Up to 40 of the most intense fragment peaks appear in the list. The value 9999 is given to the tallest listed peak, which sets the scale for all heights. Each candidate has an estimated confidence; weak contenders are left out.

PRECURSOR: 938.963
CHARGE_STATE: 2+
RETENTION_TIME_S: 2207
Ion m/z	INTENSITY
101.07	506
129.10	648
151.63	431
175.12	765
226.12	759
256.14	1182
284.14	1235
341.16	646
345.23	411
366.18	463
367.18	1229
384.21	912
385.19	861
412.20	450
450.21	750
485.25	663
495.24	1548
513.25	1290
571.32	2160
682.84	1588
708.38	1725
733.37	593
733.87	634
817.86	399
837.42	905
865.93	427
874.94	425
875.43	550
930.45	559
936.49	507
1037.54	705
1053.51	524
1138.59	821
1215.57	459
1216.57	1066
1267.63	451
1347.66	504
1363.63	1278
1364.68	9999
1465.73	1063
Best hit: AGPWTPETTVEHPEAVR [very high]
Observed mass: 1875.911 Da; Order not shown by the fragments: A1-G2, P13-E14, A15-V16
Labelled peaks: [(101.07, "a2"), (175.12, "y1"), (226.12, "b3"), (256.14, "internal PW-CO"), (284.14, "internal PW"), (341.16, "internal GPW"), (345.23, "y3"), (366.18, "internal VEH"), (367.18, "internal PWT-H2O"), (384.21, "a4"), (385.19, "internal PWT"), (412.20, "b4"), (485.25, "a5"), (495.24, "b5-H2O"), (513.25, "b5"), (571.32, "y5"), (682.84, "y12 2+"), (708.38, "y6"), (733.37, "y13 2+"), (733.87, "y13 2+ 13C"), (837.42, "y7"), (865.93, "y15-H2O 2+"), (874.94, "y15 2+"), (875.43, "y15 2+ 13C"), (930.45, "precursor-NH3 2+"), (936.49, "y8"), (1037.54, "y9"), (1138.59, "y10"), (1267.63, "y11"), (1347.66, "y12-NH3"), (1364.68, "y12"), (1465.73, "y13")]

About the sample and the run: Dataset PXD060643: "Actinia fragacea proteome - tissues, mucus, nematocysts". Species of origin: Actinia fragacea. Experimental condition: extract: SDT buffer protein extract, trypsin digest. Protease for the digest: trypsin. MS/MS on Q Exactive HF, fragmentation by HCD.